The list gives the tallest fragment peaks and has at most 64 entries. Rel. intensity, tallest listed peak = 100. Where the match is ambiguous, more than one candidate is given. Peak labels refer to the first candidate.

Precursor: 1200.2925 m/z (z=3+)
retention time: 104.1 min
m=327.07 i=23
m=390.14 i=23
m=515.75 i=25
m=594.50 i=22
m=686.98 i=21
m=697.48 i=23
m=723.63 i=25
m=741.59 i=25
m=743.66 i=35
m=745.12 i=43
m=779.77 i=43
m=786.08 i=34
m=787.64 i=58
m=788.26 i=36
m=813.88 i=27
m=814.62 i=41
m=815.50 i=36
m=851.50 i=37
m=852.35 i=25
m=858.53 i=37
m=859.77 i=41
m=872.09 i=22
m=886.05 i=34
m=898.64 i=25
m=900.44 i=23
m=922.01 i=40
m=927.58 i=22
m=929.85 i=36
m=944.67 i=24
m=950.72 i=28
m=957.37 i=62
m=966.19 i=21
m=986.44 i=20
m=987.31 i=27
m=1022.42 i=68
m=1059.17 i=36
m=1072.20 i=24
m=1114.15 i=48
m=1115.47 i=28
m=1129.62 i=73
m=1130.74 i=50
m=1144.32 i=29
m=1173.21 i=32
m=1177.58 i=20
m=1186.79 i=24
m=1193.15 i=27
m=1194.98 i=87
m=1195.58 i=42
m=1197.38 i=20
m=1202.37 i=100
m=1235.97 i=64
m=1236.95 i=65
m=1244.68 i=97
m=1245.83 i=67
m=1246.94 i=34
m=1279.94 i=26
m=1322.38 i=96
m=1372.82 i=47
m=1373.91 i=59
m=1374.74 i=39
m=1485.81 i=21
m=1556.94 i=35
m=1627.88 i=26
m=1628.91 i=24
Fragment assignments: {"y3 +NTR": 390.14, "y7": 858.53, "y8 +V": 957.37, "y10 +GD": 1129.62, "y11 +D": 1244.68, "y12 +K": 1372.82, "y12++": 686.98, "y13 +L": 1485.81, "y13++": 743.66, "y14 +A": 1556.94, "y15 +A": 1627.88, "y15++": 814.62, "b3 +LGR": 327.07, "b6 +PVA": 594.50, "b7 +F": 741.59, "b9 +GE": 927.58, "b11 +DC(cam)": 1202.37, "b19++": 929.85, "b20++ +I": 986.44, "b21++ +A": 1022.42, "b23++ +AL": 1114.15, "b24+++ +K": 786.08, "b25++ +D": 1235.97, "y10 13C": 1130.74, "y11 13C": 1245.83, "y15 13C": 1628.91}
Sequence: LGRPVAFGEDC(cam)VGEAAASAIAALKDGDVILLENTR
Match confidence: confident
Mods: carbamidomethylation on C11; Chemical formula: C155H256N44O52S; Monoisotopic mass: 3597.8461 Da; Share of listed intensity explained: 45%; Bonds covered: 15 of 34; Protein match: Phosphoglycerate kinase (pgk, A9W5A7); Position in protein: 86-120; Order not shown by the fragments: L1-R3, P4-A6, G8-E9, D10-C11, V12-A19, G26-D27, I29-E32, N33-R35

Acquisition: The biological source of the sample is Methylorubrum extorquens PA1. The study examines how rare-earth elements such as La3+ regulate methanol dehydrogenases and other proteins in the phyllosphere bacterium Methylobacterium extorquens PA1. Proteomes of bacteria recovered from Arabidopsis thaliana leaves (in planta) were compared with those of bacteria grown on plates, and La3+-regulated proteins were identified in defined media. The sample: strain: PA1; material: bacterial cells. Peptides were produced with trypsin as the protease. Spectra were recorded on Orbitrap Fusion using HCD fragmentation. Fragment m/z values are accurate only to about 0.5.